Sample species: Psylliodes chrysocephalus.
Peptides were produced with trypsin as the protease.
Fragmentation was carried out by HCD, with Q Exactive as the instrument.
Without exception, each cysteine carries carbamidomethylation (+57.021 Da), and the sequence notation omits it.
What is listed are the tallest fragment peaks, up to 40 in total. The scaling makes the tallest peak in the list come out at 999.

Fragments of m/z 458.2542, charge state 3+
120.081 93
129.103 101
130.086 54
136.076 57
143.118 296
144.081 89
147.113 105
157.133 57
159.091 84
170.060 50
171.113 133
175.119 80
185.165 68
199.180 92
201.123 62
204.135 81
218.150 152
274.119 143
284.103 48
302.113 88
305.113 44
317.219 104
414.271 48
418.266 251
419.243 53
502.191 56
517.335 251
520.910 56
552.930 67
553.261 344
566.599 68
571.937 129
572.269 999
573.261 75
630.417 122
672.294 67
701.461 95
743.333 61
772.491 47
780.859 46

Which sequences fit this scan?
  AVDWEAALVTVAK, probability 99%

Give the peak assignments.
m/z 129.10: y1-H2O+
m/z 130.09: y1-NH3+
m/z 143.12: a2+
m/z 147.11: y1+
m/z 159.09: W immonium
m/z 171.11: b2+
m/z 201.12: y2-NH3+
m/z 218.15: y2+
m/z 317.22: y3+
m/z 418.27: y4+
m/z 502.19: int. DWEA
m/z 517.34: y5+
m/z 630.42: y6+
m/z 672.29: b6+
m/z 701.46: y7+
m/z 743.33: b7+
m/z 772.49: y8+

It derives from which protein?
NADH-ubiquinone oxidoreductase 75 kDa subunit, mitochondrial (PSYICH_LOCUS8781, A0A9P0D0V9), residues 325 to 337.

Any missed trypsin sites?
Missed cleavages: none.

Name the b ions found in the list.
b2, b6 and b7.